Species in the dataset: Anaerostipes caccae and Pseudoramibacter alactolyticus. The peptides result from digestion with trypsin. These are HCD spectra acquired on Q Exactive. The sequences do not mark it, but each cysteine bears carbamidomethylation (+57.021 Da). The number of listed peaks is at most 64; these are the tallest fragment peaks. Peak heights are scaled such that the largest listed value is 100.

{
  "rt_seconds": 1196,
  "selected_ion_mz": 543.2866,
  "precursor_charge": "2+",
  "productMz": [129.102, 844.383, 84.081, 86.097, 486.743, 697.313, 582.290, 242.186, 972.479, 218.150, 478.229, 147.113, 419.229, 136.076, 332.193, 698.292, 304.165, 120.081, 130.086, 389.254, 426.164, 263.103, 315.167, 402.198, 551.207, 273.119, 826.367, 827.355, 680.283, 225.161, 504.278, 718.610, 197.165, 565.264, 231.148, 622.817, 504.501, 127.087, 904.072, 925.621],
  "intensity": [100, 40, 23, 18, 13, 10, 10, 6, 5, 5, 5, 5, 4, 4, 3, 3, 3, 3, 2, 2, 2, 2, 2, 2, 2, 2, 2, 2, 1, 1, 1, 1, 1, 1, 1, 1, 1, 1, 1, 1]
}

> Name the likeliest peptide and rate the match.
IKFDYSNAK, 99%

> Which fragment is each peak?
m/z 84.081: immonium K-NH3
m/z 86.097: immonium L/I
m/z 120.081: immonium F
m/z 129.102: y1-H2O
m/z 130.086: y1-NH3
m/z 136.076: immonium Y
m/z 147.113: y1
m/z 218.150: y2
m/z 225.161: b2-NH3
m/z 242.186: b2
m/z 263.103: int. FD
m/z 273.119: int. SNA
m/z 315.167: y3-NH3
m/z 332.193: y3
m/z 389.254: b3
m/z 402.198: y4-NH3
m/z 419.229: y4
m/z 426.164: int. FDY
m/z 478.229: y8-NH3^2
m/z 486.743: y8^2
m/z 504.278: b4
m/z 565.264: y5-NH3
m/z 582.290: y5
m/z 680.283: y6-NH3
m/z 697.313: y6
m/z 826.367: y7-H2O
m/z 827.355: y7-NH3
m/z 844.383: y7
m/z 972.479: y8

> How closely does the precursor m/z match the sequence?
Referenced to the computed m/z of 543.2849, the error is +3.1 ppm.

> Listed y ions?
y1, y2, y3, y4, y5, y6, y7 and y8.